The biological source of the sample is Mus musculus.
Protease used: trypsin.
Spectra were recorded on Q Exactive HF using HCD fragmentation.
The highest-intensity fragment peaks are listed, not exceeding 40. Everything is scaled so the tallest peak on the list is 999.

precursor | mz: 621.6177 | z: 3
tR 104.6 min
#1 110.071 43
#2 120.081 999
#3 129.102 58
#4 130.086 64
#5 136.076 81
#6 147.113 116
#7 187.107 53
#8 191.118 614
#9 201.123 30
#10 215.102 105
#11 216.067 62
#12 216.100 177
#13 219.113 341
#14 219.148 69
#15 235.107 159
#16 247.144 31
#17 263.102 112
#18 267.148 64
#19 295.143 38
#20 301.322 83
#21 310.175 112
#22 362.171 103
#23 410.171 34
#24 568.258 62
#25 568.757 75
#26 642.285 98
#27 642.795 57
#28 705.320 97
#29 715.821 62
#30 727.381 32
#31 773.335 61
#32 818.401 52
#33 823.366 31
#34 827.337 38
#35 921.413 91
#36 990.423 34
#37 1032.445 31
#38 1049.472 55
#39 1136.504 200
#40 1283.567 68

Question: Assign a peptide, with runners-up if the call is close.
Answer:
  AFVDFFSQCLHEEYK (99%)

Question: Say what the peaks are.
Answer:
120.081 → immonium F
191.118 → a2
219.113 → b2
1136.504 → y9
216.100 → internal SQ
235.107 → internal FS
147.113 → y1
310.175 → y2
263.102 → internal DF
215.102 → internal VD
362.171 → internal FVD
642.285 → y10 2+
705.320 → y5
921.413 → y7
136.076 → immonium Y
568.757 → y9 2+
219.148 → internal FV-CO
1283.567 → y10
267.148 → internal FF-CO
130.086 → y1-NH3
568.258 → y4
715.821 → y11 2+
773.335 → y12 2+
129.102 → y1-H2O
1049.472 → y8
187.107 → internal VD-CO
818.401 → y6
110.071 → immonium H
295.143 → internal FF
410.171 → internal DFF
1032.445 → y8-NH3
247.144 → internal FV

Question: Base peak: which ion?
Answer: m/z 120.081 is identified as immonium F, representing the immonium ion of phenylalanine.

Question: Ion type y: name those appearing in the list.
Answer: y1, y2, y4, y5, y6, y7, y8, y9, y10, y11 and y12.